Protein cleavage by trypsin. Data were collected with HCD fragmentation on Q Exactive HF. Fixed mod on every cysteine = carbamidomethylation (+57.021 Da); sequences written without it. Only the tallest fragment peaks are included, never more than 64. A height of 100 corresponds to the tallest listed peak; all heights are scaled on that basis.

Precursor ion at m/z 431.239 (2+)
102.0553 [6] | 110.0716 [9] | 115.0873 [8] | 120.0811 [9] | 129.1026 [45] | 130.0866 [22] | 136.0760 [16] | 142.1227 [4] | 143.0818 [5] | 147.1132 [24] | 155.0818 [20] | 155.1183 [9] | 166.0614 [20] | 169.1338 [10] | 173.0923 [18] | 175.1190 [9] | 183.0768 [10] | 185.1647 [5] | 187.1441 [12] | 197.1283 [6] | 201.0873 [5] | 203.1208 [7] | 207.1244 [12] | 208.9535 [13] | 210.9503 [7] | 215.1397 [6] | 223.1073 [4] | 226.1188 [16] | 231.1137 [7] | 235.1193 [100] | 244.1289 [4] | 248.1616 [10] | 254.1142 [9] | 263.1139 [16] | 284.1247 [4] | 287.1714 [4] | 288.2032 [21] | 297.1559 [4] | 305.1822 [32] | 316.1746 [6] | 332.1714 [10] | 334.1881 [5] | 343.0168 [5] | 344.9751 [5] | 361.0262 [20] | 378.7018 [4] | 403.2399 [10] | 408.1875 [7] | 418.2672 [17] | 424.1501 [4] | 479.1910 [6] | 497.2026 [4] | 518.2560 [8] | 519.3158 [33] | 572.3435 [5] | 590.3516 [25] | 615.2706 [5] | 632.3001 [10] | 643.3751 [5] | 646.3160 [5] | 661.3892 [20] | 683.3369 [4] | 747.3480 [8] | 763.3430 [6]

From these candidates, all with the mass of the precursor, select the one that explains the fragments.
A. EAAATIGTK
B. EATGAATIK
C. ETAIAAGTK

The answer is A, EAAATIGTK. Matched b and y fragment ions: 8 for A, 3 for B and 3 for C.

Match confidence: secure
Peak identities:
y1 147.1132
y2 248.1616
y3 305.1822
y4 418.2672
y5 519.3158
y6 590.3516
y7 661.3892
b2 201.0873
y1-H2O 129.1026
y1-NH3 130.0866
y3-H2O 287.1714
y6-H2O 572.3435
y7-H2O 643.3751
b2-H2O 183.0768
b3-H2O 254.1142
a1 102.0553
a2 173.0923
a3 244.1289